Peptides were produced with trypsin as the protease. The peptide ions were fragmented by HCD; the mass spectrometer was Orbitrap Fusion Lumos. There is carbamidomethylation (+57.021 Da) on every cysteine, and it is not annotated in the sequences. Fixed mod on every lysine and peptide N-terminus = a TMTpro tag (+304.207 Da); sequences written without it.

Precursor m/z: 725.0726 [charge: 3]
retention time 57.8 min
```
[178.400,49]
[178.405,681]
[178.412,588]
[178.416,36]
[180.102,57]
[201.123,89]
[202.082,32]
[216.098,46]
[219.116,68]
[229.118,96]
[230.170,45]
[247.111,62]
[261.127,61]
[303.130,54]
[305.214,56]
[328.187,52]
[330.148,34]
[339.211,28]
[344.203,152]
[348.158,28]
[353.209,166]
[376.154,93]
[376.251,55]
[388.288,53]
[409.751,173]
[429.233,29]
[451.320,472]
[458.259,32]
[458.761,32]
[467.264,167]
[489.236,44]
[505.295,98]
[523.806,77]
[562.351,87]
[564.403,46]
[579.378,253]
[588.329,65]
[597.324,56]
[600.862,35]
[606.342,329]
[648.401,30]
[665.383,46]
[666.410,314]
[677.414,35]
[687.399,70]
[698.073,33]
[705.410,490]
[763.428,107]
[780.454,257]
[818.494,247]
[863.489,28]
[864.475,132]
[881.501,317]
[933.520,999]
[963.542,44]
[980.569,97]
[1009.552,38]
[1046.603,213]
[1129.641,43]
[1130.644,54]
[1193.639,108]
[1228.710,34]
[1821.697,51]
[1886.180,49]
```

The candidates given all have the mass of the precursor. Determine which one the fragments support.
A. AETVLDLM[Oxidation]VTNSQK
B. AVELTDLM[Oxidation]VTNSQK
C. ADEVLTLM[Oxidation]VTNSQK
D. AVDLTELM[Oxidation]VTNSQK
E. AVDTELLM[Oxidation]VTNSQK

A
Matches among the b and y ions: 14 for A, 11 for B, 10 for C, 10 for D and 10 for E.

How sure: 99%
Annotated peaks: 201.12 = internal-TV; 202.08 = internal-NS; 216.10 = internal-TN; 219.12 = internal-M[Oxidation]V-CO; 229.12 = internal-LD; 247.11 = internal-M[Oxidation]V; 261.13 = internal-LM[Oxidation]; 303.13 = internal-TNS; 305.21 = intact tag; 328.19 = internal-VLD; 330.15 = internal-M[Oxidation]VT-H2O; 348.16 = internal-M[Oxidation]VT; 376.15 = internal-DLM[Oxidation]; 376.25 = b1; 429.23 = internal-TVLD; 451.32 = y1; 489.24 = internal-LDLM[Oxidation]; 505.30 = b2; 562.35 = y2-NH3; 579.38 = y2; 588.33 = b3-H2O; 606.34 = b3; 648.40 = y3-H2O; 666.41 = y3; 677.41 = a4; 687.40 = b4-H2O; 705.41 = b4; 763.43 = y4-NH3; 780.45 = y4; 818.49 = b5; 863.49 = y5-H2O; 864.48 = y5-NH3; 881.50 = y5; 933.52 = b6; 963.54 = y6-NH3; 980.57 = y6; 1046.60 = b7; 1129.64 = b8-CH4SO; 1130.64 = b8-CH4SO M+1; 1193.64 = b8; 1228.71 = b9-CH4SO